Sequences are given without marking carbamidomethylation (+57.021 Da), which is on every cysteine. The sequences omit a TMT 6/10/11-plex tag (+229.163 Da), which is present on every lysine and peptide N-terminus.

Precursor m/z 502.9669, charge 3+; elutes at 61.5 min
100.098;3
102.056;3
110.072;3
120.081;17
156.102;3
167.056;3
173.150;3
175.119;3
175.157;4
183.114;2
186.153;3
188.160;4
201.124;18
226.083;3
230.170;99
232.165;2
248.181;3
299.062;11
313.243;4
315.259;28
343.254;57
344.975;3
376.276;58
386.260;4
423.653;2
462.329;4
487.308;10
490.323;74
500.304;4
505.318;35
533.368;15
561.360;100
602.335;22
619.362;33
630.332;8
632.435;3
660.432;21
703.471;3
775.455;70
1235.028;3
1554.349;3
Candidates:
1. IFAVDINEK: 0.99
Chemical formula: C64[13C]8H117N13[15N]2O19 | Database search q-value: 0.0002 | Order not shown by the fragments: none
What each peak is:
mz,ion
376.276,y1 +K
505.318,y2 +E
619.362,y3 +N
343.254,b1 +I
490.323,b2 +F
561.360,b3 +A
660.432,b4 +V
775.455,b5 +D
487.308,y2-H2O
602.335,y3-NH3
315.259,a1
462.329,a2
533.368,a3
632.435,a4
102.056,immonium E
120.081,immonium F
230.170,intact tag

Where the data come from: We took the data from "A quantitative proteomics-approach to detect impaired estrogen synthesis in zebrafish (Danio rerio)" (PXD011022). Sample: Danio rerio. The sample: material: testis; time: 21 days exposure. The peptides result from digestion with trypsin. These spectra were measured on Q Exactive.